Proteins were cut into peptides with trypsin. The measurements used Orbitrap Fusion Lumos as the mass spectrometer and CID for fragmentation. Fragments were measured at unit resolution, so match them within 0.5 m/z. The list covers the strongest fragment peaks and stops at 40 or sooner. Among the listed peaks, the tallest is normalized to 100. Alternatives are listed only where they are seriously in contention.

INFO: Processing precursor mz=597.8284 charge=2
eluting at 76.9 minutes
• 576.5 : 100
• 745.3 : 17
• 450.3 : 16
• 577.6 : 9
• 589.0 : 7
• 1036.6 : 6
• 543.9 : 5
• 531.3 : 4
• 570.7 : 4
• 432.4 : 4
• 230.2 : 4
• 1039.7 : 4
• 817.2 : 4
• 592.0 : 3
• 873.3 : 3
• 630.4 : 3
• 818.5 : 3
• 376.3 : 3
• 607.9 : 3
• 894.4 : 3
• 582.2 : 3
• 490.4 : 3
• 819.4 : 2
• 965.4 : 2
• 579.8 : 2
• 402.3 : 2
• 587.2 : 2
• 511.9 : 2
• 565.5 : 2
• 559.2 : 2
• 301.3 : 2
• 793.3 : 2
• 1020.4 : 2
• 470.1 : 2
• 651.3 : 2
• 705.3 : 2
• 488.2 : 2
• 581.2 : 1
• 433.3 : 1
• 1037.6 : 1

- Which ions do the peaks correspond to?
  745.3 -> b5 | 450.3 -> y3 | 589.0 -> p-H2O^2 | 531.3 -> b3 | 432.4 -> b2 | 873.3 -> b6 | 630.4 -> b4 | 894.4 -> y7

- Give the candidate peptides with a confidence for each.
  (tmt)-AMVVDQFR (confidence 0.99)

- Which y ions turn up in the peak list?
  y3 and y7.

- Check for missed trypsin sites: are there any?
  The peptide contains none.

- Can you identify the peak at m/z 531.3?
  The peak at m/z 531.3 belongs to b3, i.e. the first 3 residues (AMV), charge 1+.

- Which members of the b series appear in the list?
  b2, b3, b4, b5 and b6.